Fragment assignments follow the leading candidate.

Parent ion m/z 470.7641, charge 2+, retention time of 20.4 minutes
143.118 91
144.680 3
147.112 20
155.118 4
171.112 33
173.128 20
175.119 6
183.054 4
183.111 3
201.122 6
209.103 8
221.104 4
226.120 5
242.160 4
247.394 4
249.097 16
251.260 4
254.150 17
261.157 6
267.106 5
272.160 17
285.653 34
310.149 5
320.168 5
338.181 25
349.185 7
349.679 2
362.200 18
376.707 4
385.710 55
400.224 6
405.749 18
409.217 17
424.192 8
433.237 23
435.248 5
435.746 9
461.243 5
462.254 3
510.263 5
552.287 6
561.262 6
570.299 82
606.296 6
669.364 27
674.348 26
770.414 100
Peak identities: 143.118: a2 | 147.112: y1 | 171.112: b2 | 173.128: VT-CO internal | 183.111: VT-H2O internal | 201.122: VT internal | 209.103: HA internal | 254.150: b3-H2O | 261.157: y2 | 272.160: b3 | 285.653: y5^2 | 310.149: HAT internal | 320.168: TVH-H2O internal | 338.181: TVH internal | 362.200: y3 | 376.707: y7-H2O^2 | 385.710: y7^2 | 409.217: TVHA internal | 424.192: HATN internal | 433.237: y4 | 435.248: y8^2 | 462.254: precursor-NH3^2 | 552.287: y5-H2O | 570.299: y5 | 669.364: y6 | 770.414: y7
Match: AVTVHATNK
P(correct): 99%
PTMs: none; Molecular formula: C40H69N13O13; Monoisotopic mass: 939.5138 Da; Error: -0.1 ppm; Share of listed intensity explained: 81%; Neutral mass: 939.514 Da; Order not fixed by the main ion series: none

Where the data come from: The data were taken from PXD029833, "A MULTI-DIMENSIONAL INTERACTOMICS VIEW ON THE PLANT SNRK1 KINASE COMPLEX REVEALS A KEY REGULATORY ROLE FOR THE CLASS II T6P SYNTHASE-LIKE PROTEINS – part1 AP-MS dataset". The biological source of the sample is Arabidopsis thaliana. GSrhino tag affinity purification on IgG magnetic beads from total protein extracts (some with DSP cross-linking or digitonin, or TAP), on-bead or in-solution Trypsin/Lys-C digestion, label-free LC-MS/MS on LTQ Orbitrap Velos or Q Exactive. The protease here was trypsin.